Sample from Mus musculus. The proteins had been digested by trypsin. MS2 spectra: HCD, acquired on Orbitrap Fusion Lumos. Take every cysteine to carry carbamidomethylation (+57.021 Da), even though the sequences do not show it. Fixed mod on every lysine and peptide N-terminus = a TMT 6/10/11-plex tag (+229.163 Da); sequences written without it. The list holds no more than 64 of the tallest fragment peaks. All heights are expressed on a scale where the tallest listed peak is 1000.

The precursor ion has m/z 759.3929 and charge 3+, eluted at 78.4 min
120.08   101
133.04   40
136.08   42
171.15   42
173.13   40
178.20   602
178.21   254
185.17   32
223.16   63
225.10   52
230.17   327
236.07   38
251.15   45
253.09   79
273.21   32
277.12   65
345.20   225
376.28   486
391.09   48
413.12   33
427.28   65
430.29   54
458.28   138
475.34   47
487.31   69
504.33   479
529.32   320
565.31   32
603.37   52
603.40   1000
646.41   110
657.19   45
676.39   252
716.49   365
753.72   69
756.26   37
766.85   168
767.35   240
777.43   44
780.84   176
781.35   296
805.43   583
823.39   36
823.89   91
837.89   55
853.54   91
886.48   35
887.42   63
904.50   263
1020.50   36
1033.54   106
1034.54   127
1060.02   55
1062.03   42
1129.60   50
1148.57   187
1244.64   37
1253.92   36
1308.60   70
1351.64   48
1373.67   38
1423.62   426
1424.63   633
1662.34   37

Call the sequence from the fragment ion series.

Precursor (3+) at m/z 759.3929: neutral mass 2275.157 Da.

y series (read from the C-terminus; start 19.018, water plus a proton):
y1 376.28: +357.26 = K(+229.16)
y2 504.33: +128.05 = Q
y3 603.40: +99.07 = V
y4 716.49: +113.09 = L/I
y5 853.54: +137.05 = H
Step from the final y ion to the whole peptide (MH+): 1422.62 = a gap of unknown composition

From the N-terminus, the b series, with one proton (1.007) as its origin:
b1 345.20: +344.19 = D with the terminal +229.16
b2 458.28: +113.08 = L/I
b3 529.32: +71.04 = A
b4 676.39: +147.07 = F
b5 805.43: +129.04 = E
b6 904.50: +99.07 = V
b7 1033.54: +129.04 = E
b8 1148.57: +115.03 = D
b9 1308.60: +160.03 = C(+57.02)
b10 1423.62: +115.02 = D

The peptide assignment is DIAFEVEDCDHIVQK, for which the calculated mass is 2275.156 Da. The ladders do not distinguish L from I.

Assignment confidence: very strong, 99%
What each peak is: 120.08: imm(F), 133.04: imm(C(cam)), 223.16: internal HI-CO, 225.10: internal DH-CO, 230.17: tag ion, 251.15: internal HI, 253.09: internal DH, 277.12: internal FE, 345.20: b1, 376.28: y1, 391.09: internal DCD, 413.12: internal CDH, 427.28: y5²⁺, 430.29: a2, 458.28: b2, 487.31: y2-NH3, 504.33: y2, 529.32: b3, 603.40: y3, 676.39: b4, 716.49: y4, 753.72: parent-NH3³⁺, 777.43: a5, 780.84: b11²⁺, 781.35: b11²⁺ M+1, 805.43: b5, 853.54: y5, 886.48: b6-H2O, 904.50: b6, 1033.54: b7, 1034.54: b7 M+1, 1148.57: b8, 1308.60: b9, 1423.62: b10, 1424.63: b10 M+1